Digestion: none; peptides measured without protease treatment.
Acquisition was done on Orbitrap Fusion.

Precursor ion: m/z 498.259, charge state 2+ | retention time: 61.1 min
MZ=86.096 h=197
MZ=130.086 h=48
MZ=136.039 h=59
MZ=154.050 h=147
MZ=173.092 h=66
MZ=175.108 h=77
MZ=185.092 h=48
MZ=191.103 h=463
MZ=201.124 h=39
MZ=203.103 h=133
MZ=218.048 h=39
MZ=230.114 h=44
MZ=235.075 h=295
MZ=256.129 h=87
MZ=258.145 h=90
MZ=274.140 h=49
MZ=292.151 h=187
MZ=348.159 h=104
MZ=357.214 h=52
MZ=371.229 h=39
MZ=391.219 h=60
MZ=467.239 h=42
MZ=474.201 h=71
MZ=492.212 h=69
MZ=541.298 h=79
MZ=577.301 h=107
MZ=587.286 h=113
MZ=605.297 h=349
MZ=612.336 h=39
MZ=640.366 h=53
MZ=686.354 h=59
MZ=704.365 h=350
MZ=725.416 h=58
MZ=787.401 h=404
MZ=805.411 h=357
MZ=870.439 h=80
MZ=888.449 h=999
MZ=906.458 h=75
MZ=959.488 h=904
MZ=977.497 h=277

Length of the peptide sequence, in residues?
The peptide has 10 residues.

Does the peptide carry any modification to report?
Yes, report oxidation on M2.

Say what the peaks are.
86.096 = immonium L/I; 173.092 = y2-H2O; 175.108 = int. TT-CO; 185.092 = int. TT-H2O; 191.103 = y2; 201.124 = int. IS; 203.103 = int. TT; 235.075 = b2; 258.145 = int. ISG; 274.140 = y3-H2O; 292.151 = y3; 348.159 = b3; 357.214 = int. SGLV; 371.229 = int. ISGL; 391.219 = y4; 474.201 = b5-H2O; 492.212 = b5; 541.298 = b6-CH4SO; 577.301 = a6; 587.286 = b6-H2O; 605.297 = b6; 640.366 = b7-CH4SO; 686.354 = b7-H2O; 704.365 = b7; 787.401 = b8-H2O; 805.411 = b8; 888.449 = b9-H2O; 906.458 = b9

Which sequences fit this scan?
SM(ox)ISGLVTTA
Confidence: near certain

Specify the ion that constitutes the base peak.
m/z 888.449 = b9-H2O; the first 9 residues (SMISGLVTT), charge 1+ after loss of water.